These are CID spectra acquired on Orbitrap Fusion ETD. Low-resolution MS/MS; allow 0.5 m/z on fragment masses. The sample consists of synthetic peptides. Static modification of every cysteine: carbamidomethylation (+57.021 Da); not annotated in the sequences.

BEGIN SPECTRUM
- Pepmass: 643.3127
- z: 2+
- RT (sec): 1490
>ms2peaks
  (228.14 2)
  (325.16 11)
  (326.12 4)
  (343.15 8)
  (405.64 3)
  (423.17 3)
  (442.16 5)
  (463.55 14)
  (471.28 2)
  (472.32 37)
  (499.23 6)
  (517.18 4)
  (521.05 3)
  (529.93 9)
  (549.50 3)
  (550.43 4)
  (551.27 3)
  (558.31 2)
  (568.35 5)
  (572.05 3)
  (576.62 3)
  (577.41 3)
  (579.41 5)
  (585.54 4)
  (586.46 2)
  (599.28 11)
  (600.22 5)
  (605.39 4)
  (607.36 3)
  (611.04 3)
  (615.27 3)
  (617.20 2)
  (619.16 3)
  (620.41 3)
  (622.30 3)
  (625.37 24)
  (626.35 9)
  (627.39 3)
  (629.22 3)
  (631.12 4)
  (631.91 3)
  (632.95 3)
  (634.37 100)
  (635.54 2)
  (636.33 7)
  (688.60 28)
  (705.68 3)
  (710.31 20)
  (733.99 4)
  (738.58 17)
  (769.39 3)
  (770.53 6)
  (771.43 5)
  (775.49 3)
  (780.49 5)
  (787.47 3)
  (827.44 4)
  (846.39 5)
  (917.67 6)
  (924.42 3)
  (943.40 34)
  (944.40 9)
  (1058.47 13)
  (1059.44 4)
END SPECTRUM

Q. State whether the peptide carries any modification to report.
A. No reportable modification.

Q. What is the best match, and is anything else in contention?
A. QVDPPLHGPPND
Confidence in the match: 99%
Alternatives: n/a

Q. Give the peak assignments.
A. 442.16 is y4 | 499.23 is y5 | 636.33 is y6 | 846.39 is y8 | 943.40 is y9 | 472.32 is y9^2+ | 1058.47 is y10 | 529.93 is y10^2+ | 228.14 is b2 | 343.15 is b3 | 787.47 is b7 | 325.16 is b3-H2O | 423.17 is b4-NH3 | 769.39 is b7-H2O | 827.44 is b8-NH3 | 924.42 is b9-NH3 | 622.30 is a6 | 634.37 is precursor-H2O^2+ | 944.40 is y9 isotope | 1059.44 is y10 isotope